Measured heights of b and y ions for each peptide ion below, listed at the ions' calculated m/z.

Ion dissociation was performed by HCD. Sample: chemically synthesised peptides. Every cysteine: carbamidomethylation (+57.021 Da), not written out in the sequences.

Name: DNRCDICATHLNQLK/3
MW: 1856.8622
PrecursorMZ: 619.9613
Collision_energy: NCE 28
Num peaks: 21
147.113 57 y1
260.197 14 y2
376.724 43 y6++
427.248 14 y7++
502.298 29 y4
542.782 29 y9++
599.324 43 y10++
615.382 57 y5
622.251 29 b10++
661.236 57 b5
678.793 29 b11++
735.814 57 b12++
752.441 43 y6
774.320 43 b6
799.844 100 b13++
853.489 29 y7
856.386 29 b14++
924.526 29 y8
1005.388 14 b8
1084.557 14 y9
1106.435 29 b9

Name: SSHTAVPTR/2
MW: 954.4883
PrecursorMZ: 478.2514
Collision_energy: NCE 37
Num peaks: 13
175.071 3 b2
175.119 60 y1
276.167 4 y2
312.130 13 b3
373.219 35 y3
391.219 18 y7++
413.178 5 b4
472.288 17 y4
484.215 4 b5
543.325 59 y5
644.373 100 y6
680.336 8 b7
781.432 8 y7

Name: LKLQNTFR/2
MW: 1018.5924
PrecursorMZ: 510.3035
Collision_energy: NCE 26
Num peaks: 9
175.119 4 y1
242.186 24 b2
355.270 9 b3
423.235 2 y3
453.761 44 y7++
537.278 13 y4
665.337 31 y5
778.421 100 y6
906.516 2 y7

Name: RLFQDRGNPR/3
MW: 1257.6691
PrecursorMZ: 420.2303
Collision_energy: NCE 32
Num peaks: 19
136.589 4 y2++
175.119 29 y1
270.192 27 b2
272.172 45 y2
300.172 100 y5++
357.686 4 y6++
386.215 12 y3
408.727 19 b6++
417.261 34 b3
421.715 7 y7++
437.238 10 b7++
443.236 60 y4
494.260 64 b8++
495.249 43 y8++
542.786 12 b9++
545.319 9 b4
551.791 68 y9++
599.337 1 y5
660.346 22 b5

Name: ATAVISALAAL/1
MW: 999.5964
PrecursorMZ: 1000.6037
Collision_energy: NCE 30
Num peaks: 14
173.092 5 b2
203.139 3 y2
244.129 13 b3
274.176 3 y3
343.198 100 b4
387.260 2 y4
456.282 39 b5
458.297 1 y5
543.314 24 b6
545.329 1 y6
614.351 54 b7
727.435 26 b8
798.472 16 b9
869.509 4 b10

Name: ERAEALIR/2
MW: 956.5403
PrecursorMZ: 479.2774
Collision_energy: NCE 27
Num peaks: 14
175.119 41 y1
286.151 8 b2
288.203 4 y2
335.680 1 b6++
392.222 2 b7++
401.287 5 y3
414.756 100 y7++
472.324 19 y4
486.231 11 b4
557.268 4 b5
601.367 7 y5
670.352 28 b6
672.404 25 y6
783.436 33 b7

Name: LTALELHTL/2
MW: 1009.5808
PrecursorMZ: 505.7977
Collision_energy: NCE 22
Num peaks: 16
215.139 56 b2
233.150 3 y2
286.176 7 b3
370.208 7 y3
398.732 9 y7++
399.260 4 b4
440.250 8 b8++
449.256 9 y8++
483.293 10 y4
528.303 3 b5
612.335 23 y5
725.419 27 y6
778.446 10 b7
796.456 100 y7
879.493 3 b8
897.504 23 y8

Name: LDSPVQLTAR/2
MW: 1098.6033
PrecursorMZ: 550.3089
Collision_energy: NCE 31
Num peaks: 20
175.119 12 y1
229.118 63 b2
246.156 8 y2
294.677 2 y5++
316.150 19 b3
344.211 5 y6++
347.204 26 y3
392.737 100 y7++
413.203 3 b4
436.253 86 y8++
460.288 40 y4
512.271 4 b5
588.346 84 y5
640.330 2 b6
687.415 39 y6
753.414 1 b7
784.468 79 y7
854.462 1 b8
871.500 53 y8
986.527 30 y9

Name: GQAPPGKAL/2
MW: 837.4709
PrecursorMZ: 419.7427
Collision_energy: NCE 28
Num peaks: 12
132.102 2 y1
186.087 65 b2
203.139 2 y2
257.124 21 b3
291.684 27 y6++
327.203 2 y7++
331.234 2 y3
388.255 2 y4
485.308 27 y5
582.361 100 y6
653.398 25 y7
707.383 1 b8

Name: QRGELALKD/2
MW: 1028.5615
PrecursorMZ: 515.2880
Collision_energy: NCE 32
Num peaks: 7
134.045 3 y1
262.140 46 y2
375.224 4 y3
471.231 11 b4
584.315 15 b5
655.352 67 b6
768.436 100 b7

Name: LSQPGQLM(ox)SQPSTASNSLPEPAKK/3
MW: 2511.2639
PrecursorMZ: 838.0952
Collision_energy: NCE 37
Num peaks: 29
147.113 6 y1
201.123 6 b2
275.208 13 y2
329.182 5 b3
335.200 3 y6++
346.245 3 y3
443.298 90 y4
483.256 2 b5
571.314 1 y11++
572.340 4 y5
611.315 5 b6
621.838 1 y12++
669.393 100 y6
713.880 8 y14++
724.399 3 b7
782.477 12 y7
869.509 14 y8
871.434 2 b8
894.943 1 y17++
958.466 2 b9
983.552 11 y9
1070.584 18 y10
1086.525 3 b10
1092.552 6 y21++
1141.621 10 y11
1242.669 8 y12
1329.701 5 y13
1426.754 36 y14
1641.844 4 y16